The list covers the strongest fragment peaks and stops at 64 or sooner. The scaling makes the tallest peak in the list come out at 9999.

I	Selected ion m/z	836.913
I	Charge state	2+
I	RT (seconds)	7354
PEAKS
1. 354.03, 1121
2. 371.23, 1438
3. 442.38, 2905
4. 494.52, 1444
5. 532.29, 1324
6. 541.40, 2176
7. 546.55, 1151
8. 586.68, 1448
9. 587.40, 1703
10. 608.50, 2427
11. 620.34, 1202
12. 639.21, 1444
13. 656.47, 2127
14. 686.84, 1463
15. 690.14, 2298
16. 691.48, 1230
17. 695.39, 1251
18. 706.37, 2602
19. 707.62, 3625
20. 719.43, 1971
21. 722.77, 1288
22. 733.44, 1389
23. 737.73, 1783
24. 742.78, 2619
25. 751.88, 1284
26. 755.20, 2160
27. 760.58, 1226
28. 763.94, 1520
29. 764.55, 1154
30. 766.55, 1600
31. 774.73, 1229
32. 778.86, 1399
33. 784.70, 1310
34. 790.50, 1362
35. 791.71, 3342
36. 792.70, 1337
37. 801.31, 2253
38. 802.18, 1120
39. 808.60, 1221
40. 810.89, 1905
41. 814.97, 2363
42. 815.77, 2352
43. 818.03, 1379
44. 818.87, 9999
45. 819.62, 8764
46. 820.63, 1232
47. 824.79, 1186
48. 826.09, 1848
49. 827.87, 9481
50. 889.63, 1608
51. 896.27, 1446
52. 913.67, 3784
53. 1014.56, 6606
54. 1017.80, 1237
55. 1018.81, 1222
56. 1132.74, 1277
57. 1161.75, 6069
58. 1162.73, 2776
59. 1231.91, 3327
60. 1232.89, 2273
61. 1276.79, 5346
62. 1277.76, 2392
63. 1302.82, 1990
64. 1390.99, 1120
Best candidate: LGILDFTEQDVASHQ (prob. 99%)
Molecular formula: C73H113N19O26 | Calculated mass: 1671.8104 Da | Matched intensity: 40% | Cleavages seen: 9 of 14 | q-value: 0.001 | Protein match: Hematopoietic progenitor cell antigen CD34 (CD34, P28906) | Position in protein: 270-284 | Species: Homo sapiens | Measured neutral mass: 1671.811 Da | Peptide ends: one end was not made by the enzyme
Peak labels:
| m/z | ion |
|---|---|
| 827.87 | p-18^2 |
| 1014.56 | y9 |
| 1161.75 | y10 |
| 1276.79 | y11 |
| 913.67 | y8 |
| 1231.91 | b11 |
| 442.38 | y4 |
| 1162.73 | y10 isotope |
| 1277.76 | y11 isotope |
| 1232.89 | b11 isotope |
| 541.40 | y5 |
| 656.47 | y6 |
| 1302.82 | b12 |
| 889.63 | b8 |
| 494.52 | b5-18 |
| 371.23 | y3 |
| 1132.74 | b10 |
| 1017.80 | b9 |
| 760.58 | b7 |

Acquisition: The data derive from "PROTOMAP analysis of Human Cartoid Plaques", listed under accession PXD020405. organism=Homo sapiens. Experimental condition: material: carotid atherosclerotic plaque tissue; clinical group: carotid atherosclerosis; method: SDS-PAGE in-gel tryptic digest, label-free LC-MS/MS; fraction: gel band 6. Digest: trypsin. Precursor fragmentation: CID. Expect fragment mass errors of up to 0.5 m/z.